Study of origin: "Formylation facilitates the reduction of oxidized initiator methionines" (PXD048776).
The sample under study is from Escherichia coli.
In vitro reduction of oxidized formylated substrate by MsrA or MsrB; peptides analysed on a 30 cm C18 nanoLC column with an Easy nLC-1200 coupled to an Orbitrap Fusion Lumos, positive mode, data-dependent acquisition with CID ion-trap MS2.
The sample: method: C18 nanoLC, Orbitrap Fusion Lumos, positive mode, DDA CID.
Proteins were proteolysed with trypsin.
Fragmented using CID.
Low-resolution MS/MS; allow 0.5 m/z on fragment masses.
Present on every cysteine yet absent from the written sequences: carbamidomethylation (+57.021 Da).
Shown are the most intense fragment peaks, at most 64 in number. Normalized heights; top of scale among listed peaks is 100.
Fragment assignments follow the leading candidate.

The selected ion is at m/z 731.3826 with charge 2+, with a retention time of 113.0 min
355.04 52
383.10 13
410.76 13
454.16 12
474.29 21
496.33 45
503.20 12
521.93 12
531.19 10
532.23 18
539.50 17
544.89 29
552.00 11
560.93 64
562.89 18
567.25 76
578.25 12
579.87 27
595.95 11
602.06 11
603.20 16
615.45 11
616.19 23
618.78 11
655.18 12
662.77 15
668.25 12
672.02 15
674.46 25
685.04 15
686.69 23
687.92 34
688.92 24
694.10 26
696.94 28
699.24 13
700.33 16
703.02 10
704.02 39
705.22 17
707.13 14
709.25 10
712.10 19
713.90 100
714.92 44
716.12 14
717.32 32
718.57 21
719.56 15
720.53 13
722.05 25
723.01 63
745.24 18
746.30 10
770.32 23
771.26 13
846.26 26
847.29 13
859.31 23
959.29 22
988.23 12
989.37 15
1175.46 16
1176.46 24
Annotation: 474.29 (y4), 603.20 (y5), 745.24 (y7), 846.26 (y8), 959.29 (y9), 544.89 (y10^2+), 1175.46 (y11), 503.20 (b4), 616.19 (b5), 717.32 (b6), 859.31 (b8), 988.23 (b9), 699.24 (b6-H2O), 770.32 (b7-H2O), 746.30 (y7 isotope), 771.26 (b7-H2O isotope), 847.29 (y8 isotope)
Candidates, best first:
  [Delta:H(2)C(2)]-FLSELTAAEGLER | high
Protein: 2-oxoglutarate dehydrogenase E1 component (sucA, P0AFG5)
Observed mass: 1460.751 Da